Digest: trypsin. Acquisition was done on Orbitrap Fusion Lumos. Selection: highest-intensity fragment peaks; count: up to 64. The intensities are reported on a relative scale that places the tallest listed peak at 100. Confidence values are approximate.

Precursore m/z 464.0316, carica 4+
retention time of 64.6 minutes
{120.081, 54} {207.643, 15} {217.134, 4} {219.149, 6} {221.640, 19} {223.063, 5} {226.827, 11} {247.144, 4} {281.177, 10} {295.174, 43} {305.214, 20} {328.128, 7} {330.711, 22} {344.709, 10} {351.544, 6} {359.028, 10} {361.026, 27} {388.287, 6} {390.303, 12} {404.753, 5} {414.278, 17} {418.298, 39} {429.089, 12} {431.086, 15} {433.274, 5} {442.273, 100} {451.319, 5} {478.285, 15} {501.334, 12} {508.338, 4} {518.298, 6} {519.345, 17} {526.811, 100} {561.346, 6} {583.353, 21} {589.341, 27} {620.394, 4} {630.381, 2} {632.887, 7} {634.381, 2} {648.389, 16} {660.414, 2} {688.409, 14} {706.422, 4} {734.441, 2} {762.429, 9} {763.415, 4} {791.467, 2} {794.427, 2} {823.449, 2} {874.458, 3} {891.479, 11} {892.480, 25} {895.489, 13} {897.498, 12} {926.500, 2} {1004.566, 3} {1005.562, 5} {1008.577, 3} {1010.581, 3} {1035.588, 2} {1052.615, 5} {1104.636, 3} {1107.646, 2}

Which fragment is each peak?
404.753 → y4++
478.285 → y5++ +F
1052.615 → y6 +P
526.811 → y6++
351.544 → y6+++
583.353 → y7++ +I
632.887 → y8++ +V
706.422 → y9++ +F
442.273 → b1 +[+304.2071]-H
221.640 → b1++
589.341 → b2 +F
295.174 → b2++
688.409 → b3 +V
344.709 → b3++
791.467 → y4-NH3
1035.588 → y6-NH3
518.298 → y6-NH3++
414.278 → a1
561.346 → a2
660.414 → a3
219.149 → int. FV-CO
247.144 → int. FV
634.381 → int. SNK[+304.2071]
120.081 → imm(F)
305.214 → cleaved tag

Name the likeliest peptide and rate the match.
{"[+304.2071]-HFVIPFSNK[+304.2071]R": "99%"}

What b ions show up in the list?
b1, b2 and b3.

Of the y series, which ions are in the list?
y4, y5, y6, y7, y8 and y9.